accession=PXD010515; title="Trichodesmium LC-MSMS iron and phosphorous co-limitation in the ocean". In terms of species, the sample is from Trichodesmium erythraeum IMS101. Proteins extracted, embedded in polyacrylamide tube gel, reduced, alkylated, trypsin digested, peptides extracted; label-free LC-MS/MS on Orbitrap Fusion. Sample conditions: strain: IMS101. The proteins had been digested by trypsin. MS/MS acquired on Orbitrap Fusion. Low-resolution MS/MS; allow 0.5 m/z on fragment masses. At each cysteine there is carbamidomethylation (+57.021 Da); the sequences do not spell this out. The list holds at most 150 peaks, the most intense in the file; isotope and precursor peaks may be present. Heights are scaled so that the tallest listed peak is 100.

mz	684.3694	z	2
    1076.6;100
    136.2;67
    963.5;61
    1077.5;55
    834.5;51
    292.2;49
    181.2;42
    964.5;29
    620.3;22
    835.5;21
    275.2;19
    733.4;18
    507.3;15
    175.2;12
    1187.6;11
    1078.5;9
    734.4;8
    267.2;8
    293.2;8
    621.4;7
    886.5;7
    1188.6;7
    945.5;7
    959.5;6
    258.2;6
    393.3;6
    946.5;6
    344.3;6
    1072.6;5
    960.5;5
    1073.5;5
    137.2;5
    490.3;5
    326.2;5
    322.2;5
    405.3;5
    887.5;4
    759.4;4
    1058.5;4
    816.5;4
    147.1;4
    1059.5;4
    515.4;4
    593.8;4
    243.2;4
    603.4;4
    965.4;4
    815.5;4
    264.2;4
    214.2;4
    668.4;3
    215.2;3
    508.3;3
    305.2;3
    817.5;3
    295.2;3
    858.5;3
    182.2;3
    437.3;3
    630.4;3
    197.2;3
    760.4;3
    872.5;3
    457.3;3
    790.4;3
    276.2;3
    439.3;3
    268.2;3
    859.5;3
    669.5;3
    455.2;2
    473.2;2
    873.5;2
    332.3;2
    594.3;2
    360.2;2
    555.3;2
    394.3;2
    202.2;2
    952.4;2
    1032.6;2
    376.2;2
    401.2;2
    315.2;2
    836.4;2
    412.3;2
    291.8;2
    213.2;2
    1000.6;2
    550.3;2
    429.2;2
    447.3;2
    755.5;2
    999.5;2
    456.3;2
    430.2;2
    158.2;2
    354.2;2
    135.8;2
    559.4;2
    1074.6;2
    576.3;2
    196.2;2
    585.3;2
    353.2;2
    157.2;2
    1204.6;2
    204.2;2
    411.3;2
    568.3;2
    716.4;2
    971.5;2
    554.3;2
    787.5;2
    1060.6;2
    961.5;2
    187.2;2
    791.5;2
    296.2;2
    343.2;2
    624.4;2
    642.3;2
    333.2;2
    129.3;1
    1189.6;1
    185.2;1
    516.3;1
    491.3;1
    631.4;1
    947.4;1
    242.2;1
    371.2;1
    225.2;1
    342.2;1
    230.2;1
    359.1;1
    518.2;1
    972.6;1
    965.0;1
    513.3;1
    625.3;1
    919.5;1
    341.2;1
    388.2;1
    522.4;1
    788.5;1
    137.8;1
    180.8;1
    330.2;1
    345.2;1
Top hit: YQIETLLNAFR
Confidence: almost certain, 99%
PTMs: none
Explained intensity: 56%
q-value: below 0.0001
Precursor neutral mass: 1366.724 Da
Residues the ladder does not order: Y1-Q2
Assignments: 175.2 [y(1)], 264.2 [a(2)], 275.2 [b(2)-NH3], 292.2 [b(2)], 305.2 [y(2)-NH3], 322.2 [y(2)], 376.2 [y(3)-NH3], 393.3 [y(3)], 405.3 [b(3)], 490.3 [y(4)-NH3], 491.3 [y(4)-NH3 iso1], 507.3 [y(4)], 508.3 [y(4) iso1], 620.3 [y(5)], 621.4 [y(5) iso1], 733.4 [y(6)], 734.4 [y(6) iso1], 816.5 [y(7)-H2O], 834.5 [y(7)], 835.5 [y(7) iso1], 945.5 [y(8)-H2O], 963.5 [y(8)], 964.5 [y(8) iso1], 1058.5 [y(9)-H2O], 1076.6 [y(9)], 1077.5 [y(9) iso1], 1187.6 [y(10)-NH3], 1188.6 [y(10)-NH3 iso1]